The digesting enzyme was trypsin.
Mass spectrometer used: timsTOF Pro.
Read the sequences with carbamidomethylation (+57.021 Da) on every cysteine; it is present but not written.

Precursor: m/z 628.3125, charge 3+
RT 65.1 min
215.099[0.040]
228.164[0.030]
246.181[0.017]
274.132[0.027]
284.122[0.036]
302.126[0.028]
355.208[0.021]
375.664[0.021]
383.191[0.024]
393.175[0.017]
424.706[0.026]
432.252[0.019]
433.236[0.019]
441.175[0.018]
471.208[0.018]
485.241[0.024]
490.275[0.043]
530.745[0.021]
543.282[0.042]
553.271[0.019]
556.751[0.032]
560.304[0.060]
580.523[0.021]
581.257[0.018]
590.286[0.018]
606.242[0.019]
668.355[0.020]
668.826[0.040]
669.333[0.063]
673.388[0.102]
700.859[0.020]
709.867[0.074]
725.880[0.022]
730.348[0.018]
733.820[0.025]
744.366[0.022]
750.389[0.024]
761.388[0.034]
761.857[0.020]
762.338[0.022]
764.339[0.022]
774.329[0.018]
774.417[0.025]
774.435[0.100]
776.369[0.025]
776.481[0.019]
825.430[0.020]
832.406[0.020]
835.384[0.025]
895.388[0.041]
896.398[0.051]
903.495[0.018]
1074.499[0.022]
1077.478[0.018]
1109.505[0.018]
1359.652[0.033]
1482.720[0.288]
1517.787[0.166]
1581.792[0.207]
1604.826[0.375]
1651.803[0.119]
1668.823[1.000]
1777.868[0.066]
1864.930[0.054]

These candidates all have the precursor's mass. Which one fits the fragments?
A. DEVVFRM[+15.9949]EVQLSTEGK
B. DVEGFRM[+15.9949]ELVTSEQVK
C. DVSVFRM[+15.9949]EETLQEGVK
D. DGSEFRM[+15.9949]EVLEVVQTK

DVSVFRM[+15.9949]EETLQEGVK, candidate C. Matches among the b and y ions: 1 for A, 4 for B, 12 for C and 0 for D.

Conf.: near certain
Peak identities:
1668.823  y14
1604.826  y14-CH4SO
1482.720  y12
1581.792  y13
1517.787  y13-CH4SO
1651.803  y14-NH3
673.388  y6
774.435  y7
560.304  y5
490.275  int(SVFR)
543.282  y5-NH3
215.099  b2
284.122  b3-H2O
383.191  b4-H2O
432.252  y4
1109.505  b9
903.495  y8
590.286  y10^2+
246.181  y2